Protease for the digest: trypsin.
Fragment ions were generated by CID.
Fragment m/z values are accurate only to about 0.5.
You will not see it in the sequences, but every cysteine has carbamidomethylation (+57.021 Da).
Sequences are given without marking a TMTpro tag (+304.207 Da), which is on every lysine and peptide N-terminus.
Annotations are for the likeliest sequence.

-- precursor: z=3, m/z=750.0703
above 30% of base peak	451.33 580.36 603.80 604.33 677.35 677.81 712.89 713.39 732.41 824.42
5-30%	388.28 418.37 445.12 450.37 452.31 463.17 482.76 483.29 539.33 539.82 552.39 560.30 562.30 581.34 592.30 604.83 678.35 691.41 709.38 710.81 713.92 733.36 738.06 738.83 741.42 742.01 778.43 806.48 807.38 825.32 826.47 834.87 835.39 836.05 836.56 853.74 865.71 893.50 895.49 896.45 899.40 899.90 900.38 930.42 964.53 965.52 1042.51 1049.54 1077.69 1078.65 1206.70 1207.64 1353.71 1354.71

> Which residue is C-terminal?
K, lysine.

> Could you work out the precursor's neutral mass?
It comes to 2247.189 Da, via (m/z − 1.00728) × 3.

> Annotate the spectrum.
451.33: y1, 580.36: y2, 709.38: y3, 824.42: y4, 895.49: y5, 1042.51: y6, 418.37: b1, 560.30: b3, 778.43: b5, 893.50: b6, 964.53: b7, 482.76: b7++, 1077.69: b8, 539.33: b8++, 1206.70: b9, 603.80: b9++, 1353.71: b10, 677.81: b10++, 712.89: b11++, 835.39: b13++, 899.90: b14++, 562.30: y2-H2O, 691.41: y3-H2O, 806.48: y4-H2O, 836.05: y12-H2O++, 452.31: y1 M+1, 581.34: y2 M+1, 825.32: y4 M+1, 896.45: y5 M+1, 965.52: b7 M+1, 1078.65: b8 M+1, 1354.71: b10 M+1

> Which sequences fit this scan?
LAAFADALEFADEEK
Reliability: firm

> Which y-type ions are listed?
y1, y2, y3, y4, y5 and y6.

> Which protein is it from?
Polynucleotide 5'-hydroxyl-kinase NOL9 (NOL9, Q5SY16), residues 471 to 485.

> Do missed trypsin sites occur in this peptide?
No site was missed.

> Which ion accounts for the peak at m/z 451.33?
m/z 451.33: y1, the last residue (K), charge 1+.